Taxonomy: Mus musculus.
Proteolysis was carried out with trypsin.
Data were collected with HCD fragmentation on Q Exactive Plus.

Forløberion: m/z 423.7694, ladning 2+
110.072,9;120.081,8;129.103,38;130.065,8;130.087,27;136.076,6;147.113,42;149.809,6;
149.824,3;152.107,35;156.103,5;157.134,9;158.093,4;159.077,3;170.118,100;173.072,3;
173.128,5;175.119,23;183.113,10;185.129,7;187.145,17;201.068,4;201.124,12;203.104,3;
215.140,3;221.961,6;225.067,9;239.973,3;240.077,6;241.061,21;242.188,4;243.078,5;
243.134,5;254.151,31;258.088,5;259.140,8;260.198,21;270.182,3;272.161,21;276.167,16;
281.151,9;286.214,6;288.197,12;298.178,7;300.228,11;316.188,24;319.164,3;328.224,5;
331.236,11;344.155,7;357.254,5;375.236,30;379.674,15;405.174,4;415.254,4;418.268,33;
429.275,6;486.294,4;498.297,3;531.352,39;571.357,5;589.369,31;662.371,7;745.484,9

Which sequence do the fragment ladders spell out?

Precursor neutral mass is 845.524 Da (m/z 423.7694, charge state 2+).

From the C-terminus, the y series, with water plus one proton (19.018) as its origin:
y1 147.113: +128.095 = K
y2 260.198: +113.085 = L/I
y3 331.236: +71.038 = A
y4 418.268: +87.032 = S
y5 531.352: +113.084 = L/I
y(n) 745.484: +214.132 = possibly L/I + T (order not shown)
Delta mass, final y ion to intact peptide (MH+): 101.05 = T

b ions read from the N-terminal end; the starting point is a proton (1.007):
b(n) 316.188: +315.181 = a gap, not read here
b(n) 429.275: +113.087 = L/I

From these steps alone: T(214.132 Da)LSALK. L = Leu or Ile.

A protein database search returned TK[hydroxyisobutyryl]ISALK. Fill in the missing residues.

K[hydroxyisobutyryl] weighs 214.132, for the gap of 214.132.
The peptide's calculated mass is 845.522 Da.

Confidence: probable
Marked peaks: y1 = 147.113 | y5 = 531.352 | y1-H2O = 129.103 | y4 = 418.268 | internal-ISA-H2O = 254.151 | y1-NH3 = 130.087 | b2 = 316.188 | y2 = 260.198 | internal-ISA = 272.161 | y4-NH3²⁺ = 201.124 | y3 = 331.236 | y6 = 745.484 | b2-H2O = 298.178 | b3 = 429.275 | y2-H2O = 242.188 | internal-K[hydroxyisobutyryl]ISA = 486.294 | precursor-NH3²⁺ = 415.254 | b4-H2O = 498.297